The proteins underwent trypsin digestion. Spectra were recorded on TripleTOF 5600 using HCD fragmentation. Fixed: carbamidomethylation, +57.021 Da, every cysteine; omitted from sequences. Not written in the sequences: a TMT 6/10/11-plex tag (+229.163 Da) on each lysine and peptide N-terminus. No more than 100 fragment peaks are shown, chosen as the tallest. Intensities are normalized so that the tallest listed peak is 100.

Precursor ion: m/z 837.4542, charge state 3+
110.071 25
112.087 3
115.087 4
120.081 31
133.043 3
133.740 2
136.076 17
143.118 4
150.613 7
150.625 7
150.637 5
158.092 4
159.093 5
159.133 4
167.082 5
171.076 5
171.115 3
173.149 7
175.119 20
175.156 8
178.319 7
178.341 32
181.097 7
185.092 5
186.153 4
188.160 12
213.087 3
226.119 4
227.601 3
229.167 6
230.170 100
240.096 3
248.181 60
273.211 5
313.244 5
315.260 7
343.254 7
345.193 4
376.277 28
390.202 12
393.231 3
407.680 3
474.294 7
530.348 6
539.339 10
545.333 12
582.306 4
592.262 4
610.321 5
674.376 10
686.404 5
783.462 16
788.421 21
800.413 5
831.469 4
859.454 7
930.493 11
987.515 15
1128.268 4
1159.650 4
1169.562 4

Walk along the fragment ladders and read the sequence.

Given a precursor m/z of 837.4542 and a charge of 3+, the neutral mass equals 2509.341 Da.

y series, read from the C-terminus, starting from water plus a proton (19.018):
y1 376.277: +357.259 = K(+229.16)
y2 539.339: +163.062 = Y
y3 686.404: +147.065 = F
y4 783.462: +97.058 = P
Last y ion to whole peptide (MH+): 1726.89 = an unread stretch

Reading from the N-terminal end, the b series starts at a proton (1.007):
b1 343.254: +342.247 = L/I with the terminal +229.16
b2 474.294: +131.040 = M
b3 545.333: +71.039 = A
b4 674.376: +129.043 = E
b5 788.421: +114.045 = N
b6 859.454: +71.033 = A
b7 930.493: +71.039 = A
b8 987.515: +57.022 = G

Given the precursor mass, the b ion at 987.515 and the y ion at 783.462 break bonds that are 740.38 apart: an unread stretch

These steps get as far as LMAENAAG<740.38>PFYK, leaving the gaps open. Leu and Ile weigh the same, so both are written L.

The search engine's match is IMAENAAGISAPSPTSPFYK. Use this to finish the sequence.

740.38: ISAPSPTS, 740.370 by calculation
The peptide's calculated mass is 2509.329 Da.

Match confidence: high, 99%
Marked peaks:
376.277  y1
539.339  y2
686.404  y3
783.462  y4
343.254  b1
474.294  b2
545.333  b3
674.376  b4
788.421  b5
859.454  b6
930.493  b7
987.515  b8
315.260  a1
120.081  imm F
136.076  imm Y
230.170  whole tag